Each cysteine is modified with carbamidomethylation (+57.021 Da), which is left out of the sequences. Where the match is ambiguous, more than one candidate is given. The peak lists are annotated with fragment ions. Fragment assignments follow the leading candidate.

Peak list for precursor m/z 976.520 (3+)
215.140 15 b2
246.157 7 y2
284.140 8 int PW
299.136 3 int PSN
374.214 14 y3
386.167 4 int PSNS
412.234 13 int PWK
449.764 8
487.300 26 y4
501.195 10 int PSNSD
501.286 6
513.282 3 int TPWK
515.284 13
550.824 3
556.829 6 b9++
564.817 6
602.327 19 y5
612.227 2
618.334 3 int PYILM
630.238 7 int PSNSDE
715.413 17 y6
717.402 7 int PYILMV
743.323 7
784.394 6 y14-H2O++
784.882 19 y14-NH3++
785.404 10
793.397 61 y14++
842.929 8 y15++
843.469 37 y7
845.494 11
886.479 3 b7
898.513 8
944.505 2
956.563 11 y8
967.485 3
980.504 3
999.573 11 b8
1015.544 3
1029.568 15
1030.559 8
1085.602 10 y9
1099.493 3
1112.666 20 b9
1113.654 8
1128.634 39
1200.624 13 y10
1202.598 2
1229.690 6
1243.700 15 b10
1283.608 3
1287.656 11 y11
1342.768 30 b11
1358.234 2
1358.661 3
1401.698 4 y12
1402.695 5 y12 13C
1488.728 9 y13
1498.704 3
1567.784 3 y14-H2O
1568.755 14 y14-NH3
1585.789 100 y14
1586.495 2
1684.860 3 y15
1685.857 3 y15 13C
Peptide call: ITPWKPYILMVPSNSDEIQLDIQAR (high)
Mods: none
Elemental formula: C133H211N33O39S
Bonds covered: 18 of 24
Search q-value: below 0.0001

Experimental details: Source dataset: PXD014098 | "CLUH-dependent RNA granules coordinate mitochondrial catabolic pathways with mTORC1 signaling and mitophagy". Source species: Mus musculus. Digested with trypsin. How were the spectra acquired? On Q Exactive, using HCD.